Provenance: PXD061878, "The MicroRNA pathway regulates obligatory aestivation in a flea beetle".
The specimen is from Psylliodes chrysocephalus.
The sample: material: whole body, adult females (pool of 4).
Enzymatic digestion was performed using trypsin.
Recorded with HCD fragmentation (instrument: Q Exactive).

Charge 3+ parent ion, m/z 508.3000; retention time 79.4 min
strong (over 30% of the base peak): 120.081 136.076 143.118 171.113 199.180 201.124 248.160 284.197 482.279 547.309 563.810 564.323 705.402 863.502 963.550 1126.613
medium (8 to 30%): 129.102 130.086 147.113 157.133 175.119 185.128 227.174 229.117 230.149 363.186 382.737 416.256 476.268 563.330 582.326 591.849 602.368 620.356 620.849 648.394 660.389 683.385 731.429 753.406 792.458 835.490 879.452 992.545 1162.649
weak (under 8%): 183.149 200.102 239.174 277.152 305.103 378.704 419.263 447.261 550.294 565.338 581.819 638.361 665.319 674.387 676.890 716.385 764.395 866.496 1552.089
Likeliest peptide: no peptide assigned